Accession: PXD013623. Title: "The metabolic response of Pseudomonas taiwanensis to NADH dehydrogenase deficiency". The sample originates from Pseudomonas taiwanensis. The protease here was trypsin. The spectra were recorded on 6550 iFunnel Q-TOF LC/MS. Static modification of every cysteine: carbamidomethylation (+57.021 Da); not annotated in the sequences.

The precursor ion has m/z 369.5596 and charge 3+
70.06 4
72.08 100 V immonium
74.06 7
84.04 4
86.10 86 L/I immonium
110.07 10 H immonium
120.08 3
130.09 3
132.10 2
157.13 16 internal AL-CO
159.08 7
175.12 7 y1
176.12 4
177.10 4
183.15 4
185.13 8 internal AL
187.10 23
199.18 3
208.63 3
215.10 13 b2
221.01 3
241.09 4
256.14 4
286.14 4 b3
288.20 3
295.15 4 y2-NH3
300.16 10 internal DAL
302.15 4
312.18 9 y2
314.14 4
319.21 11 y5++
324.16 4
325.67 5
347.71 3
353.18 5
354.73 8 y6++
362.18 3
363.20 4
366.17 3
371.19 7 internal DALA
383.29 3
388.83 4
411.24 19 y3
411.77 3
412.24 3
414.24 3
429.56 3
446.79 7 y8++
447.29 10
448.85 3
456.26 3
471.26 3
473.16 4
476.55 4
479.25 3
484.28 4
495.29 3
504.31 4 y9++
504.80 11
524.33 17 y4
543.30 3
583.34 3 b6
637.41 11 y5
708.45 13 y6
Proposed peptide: VDALALIVHR
Confidence: firm, 99%
Precursor error: -3.4 ppm
Protein: Elongation factor 4 (lepA, A0ABR6V9F1)
Residues: 495-504
Organism: Pseudomonas taiwanensis
Measured neutral mass: 1105.657 Da
Stretches of unproven order: none